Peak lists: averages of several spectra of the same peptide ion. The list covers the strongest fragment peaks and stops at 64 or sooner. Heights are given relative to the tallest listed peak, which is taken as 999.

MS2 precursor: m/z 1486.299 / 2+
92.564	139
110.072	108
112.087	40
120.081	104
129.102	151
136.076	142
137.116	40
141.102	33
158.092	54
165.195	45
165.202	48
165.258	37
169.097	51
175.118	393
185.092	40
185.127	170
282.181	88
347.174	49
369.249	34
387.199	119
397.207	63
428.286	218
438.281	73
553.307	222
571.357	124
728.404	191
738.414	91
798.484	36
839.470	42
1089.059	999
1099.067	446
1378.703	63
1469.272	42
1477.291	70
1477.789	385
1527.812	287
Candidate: APLRDSAKHSVSELPVNWWVQPSVIR
Match probability: 0.90
Alternatives: none found
Molecular formula: C135H211N39O37
Matched intensity: 34%
Bonds covered: 9 of 25
From protein: Antigen 43 (flu, P39180)
Order not fixed by the main ion series: A1-P2, S6-K8, H9-E13, L14-W19, V20-Q21, P22-I25
Peaks accounted for:
92.564	139 [?]
110.072	108 [immonium H]
112.087	40 [immonium R-NH3]
120.081	104 [?]
129.102	151 [?]
136.076	142 [?]
137.116	40 [?]
141.102	33 [a2]
158.092	54 [y1-NH3]
165.195	45 [?]
165.202	48 [?]
165.258	37 [?]
169.097	51 [b2]
175.118	393 [y1]
185.092	40 [?]
185.127	170 [?]
282.181	88 [b3]
347.174	49 [?]
369.249	34 [?]
387.199	119 [?]
397.207	63 [?]
428.286	218 [?]
438.281	73 [b4]
553.307	222 [b5]
571.357	124 [y5]
728.404	191 [?]
738.414	91 [?]
798.484	36 [y7]
839.470	42 [b8]
1089.059	999 [?]
1099.067	446 [?]
1378.703	63 [b13]
1469.272	42 [?]
1477.291	70 [prec-H2O 2+]
1477.789	385 [prec-NH3 2+]
1527.812	287 [?]

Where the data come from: The sample is from Escherichia coli. Frag. method: HCD.